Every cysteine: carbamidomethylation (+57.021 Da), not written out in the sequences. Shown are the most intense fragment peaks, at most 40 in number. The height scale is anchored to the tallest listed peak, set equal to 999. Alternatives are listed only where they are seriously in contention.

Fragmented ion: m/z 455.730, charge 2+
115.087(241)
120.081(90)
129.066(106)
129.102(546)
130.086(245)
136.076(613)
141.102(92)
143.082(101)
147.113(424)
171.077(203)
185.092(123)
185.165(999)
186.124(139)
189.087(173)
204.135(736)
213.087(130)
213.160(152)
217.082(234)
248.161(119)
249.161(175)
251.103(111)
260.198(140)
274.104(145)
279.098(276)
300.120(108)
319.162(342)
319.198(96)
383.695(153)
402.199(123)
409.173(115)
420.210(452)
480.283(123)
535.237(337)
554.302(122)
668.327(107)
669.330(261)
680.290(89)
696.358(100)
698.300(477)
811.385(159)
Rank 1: VLYDTDGK (confidence 99%)
PTMs: none | Share of listed intensity explained: 71% | Cleavages seen: 7 of 7 | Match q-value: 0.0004 | From protein: Multifunctional fusion protein (msrB, D5RDT2) | Protein positions: 121-128 | Neutral mass: 909.445 Da | Residues the ladder does not order: none
Peak assignments: y1-18 = 129.10 | y1-17 = 130.09 | imm Y = 136.08 | y1 = 147.11 | a2 = 185.17 | y2-18 = 186.12 | internal-DT-28 = 189.09 | y2 = 204.14 | b2 = 213.16 | internal-DT = 217.08 | internal-YD-28 = 251.10 | internal-TDG = 274.10 | internal-YD = 279.10 | y3 = 319.16 | y4-18 = 402.20 | y4 = 420.21 | y5 = 535.24 | y6-18 = 680.29 | y6 = 698.30 | y7 = 811.39

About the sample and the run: The origin of the sample is Fusobacterium nucleatum subsp. nucleatum ATCC 23726. Sample conditions: strain: ATCC 23726; material: cells; genome: NZ_CP028109.1. Cleavage enzyme: trypsin. Instrument: Orbitrap Fusion, HCD.